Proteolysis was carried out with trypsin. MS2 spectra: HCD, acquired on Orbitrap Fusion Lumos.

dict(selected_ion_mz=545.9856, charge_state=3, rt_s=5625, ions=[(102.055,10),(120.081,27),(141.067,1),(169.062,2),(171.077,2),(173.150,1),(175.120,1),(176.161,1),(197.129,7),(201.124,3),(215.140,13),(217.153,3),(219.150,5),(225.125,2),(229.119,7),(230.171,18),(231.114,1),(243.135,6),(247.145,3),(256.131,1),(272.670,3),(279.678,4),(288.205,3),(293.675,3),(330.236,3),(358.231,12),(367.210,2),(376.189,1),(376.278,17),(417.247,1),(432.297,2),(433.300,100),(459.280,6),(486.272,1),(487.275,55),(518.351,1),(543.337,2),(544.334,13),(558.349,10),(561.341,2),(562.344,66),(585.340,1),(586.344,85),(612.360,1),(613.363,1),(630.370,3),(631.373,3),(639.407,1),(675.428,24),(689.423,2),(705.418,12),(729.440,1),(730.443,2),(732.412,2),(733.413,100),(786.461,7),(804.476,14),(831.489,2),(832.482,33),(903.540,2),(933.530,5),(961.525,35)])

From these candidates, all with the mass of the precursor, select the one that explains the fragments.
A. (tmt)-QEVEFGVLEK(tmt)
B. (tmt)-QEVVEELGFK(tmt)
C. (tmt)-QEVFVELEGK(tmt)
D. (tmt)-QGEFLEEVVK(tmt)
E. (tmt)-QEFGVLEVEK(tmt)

Candidate C.

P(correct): 0.99
Assignments: 102.055 (immonium E), 120.081 (immonium F), 201.124 (int(EV-CO)), 215.140 (int(EL-CO)), 217.153 (y2^2+), 219.150 (int(VF-CO)), 225.125 (int(EL-H2O)), 229.119 (int(EV)), 230.171 (intact tag), 243.135 (int(EL)), 247.145 (int(VF)), 272.670 (y3-H2O^2+), 330.236 (a1), 358.231 (b1), 376.189 (int(EVF)), 376.278 (y1), 433.300 (y2), 459.280 (a2), 487.275 (b2), 544.334 (y3-H2O), 558.349 (a3), 562.344 (y3), 586.344 (b3), 675.428 (y4), 705.418 (a4), 733.413 (b4), 786.461 (y5-H2O), 804.476 (y5), 832.482 (b5), 903.540 (y6), 933.530 (a6), 961.525 (b6)